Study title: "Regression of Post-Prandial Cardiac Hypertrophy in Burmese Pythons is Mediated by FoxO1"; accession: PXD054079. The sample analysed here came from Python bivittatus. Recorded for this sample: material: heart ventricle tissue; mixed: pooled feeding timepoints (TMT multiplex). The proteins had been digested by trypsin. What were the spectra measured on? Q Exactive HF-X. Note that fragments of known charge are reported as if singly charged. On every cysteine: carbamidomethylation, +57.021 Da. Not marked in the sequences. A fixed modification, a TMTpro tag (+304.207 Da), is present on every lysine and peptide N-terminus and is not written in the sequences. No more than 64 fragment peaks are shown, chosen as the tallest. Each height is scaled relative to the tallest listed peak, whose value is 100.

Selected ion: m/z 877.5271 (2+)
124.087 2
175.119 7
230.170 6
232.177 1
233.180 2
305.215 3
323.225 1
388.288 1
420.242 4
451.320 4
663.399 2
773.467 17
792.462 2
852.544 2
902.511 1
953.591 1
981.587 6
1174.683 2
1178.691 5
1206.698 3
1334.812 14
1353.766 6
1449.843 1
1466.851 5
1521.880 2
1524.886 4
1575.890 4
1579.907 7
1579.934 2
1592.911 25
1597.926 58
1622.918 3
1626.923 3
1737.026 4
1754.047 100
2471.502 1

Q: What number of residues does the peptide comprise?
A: 10 amino acid residues.

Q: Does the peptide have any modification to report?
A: None to report.

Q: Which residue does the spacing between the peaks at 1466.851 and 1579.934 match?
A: The gap equals 113.083 and corresponds to leucine or isoleucine (L/I), which has a residue mass of 113.084.

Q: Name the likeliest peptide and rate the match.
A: DKEPGAFIIR
How sure: 99%

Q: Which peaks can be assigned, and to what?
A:
mz,ion
1754.05,precursor
773.47,y7
1334.81,y9
175.12,y1
1353.77,b7
981.59,b3
1466.85,b8
420.24,b1
305.22,tag ion
1206.70,b6
1579.93,b9
852.54,b2
902.51,y8
953.59,a3

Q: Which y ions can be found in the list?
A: y1, y7, y8 and y9.